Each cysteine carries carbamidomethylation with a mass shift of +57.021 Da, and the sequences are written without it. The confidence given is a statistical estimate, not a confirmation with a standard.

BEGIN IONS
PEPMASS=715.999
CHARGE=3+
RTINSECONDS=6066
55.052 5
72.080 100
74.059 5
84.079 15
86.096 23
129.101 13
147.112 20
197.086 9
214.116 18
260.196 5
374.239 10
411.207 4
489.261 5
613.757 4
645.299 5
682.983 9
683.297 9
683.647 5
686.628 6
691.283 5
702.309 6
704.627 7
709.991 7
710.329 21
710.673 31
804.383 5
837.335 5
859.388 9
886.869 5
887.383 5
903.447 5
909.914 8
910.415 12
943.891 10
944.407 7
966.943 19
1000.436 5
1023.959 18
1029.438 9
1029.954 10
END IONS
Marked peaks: 147.112 -> y1 | 74.059 -> y1++ | 260.196 -> y2 | 374.239 -> y3 | 489.261 -> y4 | 804.383 -> y6 | 903.447 -> y7 | 859.388 -> y14++ | 909.914 -> y15++ | 966.943 -> y16++ | 1023.959 -> y17++ | 214.116 -> b2 | 129.101 -> y1-H2O | 709.991 -> precursor-H2O+++ | 710.329 -> precursor-NH3+++ | 72.080 -> V immonium | 84.079 -> K-NH3 immonium | 86.096 -> L/I immonium | 910.415 -> y15++ 13C
What it could be:
  VNNTFDSVLNTVWEDNLK, carrying a calcium ion in place of two protons (+37.947 Da) at an undetermined site (90%)
Protein: A-type ATP synthase subunit E (atpE, I3R1C8); Organism: Haloferax mediterranei; Neutral mass: 2144.975 Da

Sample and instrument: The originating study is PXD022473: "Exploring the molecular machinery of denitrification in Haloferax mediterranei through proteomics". The sample derives from Haloferax mediterranei ATCC 33500. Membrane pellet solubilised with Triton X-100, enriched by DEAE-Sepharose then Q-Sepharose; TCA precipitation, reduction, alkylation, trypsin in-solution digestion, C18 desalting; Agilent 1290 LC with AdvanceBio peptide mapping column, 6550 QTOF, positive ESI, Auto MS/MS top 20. Conditions of this sample: strain: R-4 (ATCC 33500); material: membrane fraction (detergent micelles); genotype: wild type; treatment: anaerobic with 50 mM nitrate (denitrifying); time: 6 days anaerobic incubation; medium: 20% salt water with 0.5% yeast extract; extract: Triton X-100 solubilised membrane proteins; method: reversed-phase peptide LC, positive ESI QTOF, Auto MS/MS. Digestion was done with trypsin. Precursor fragmentation: CID.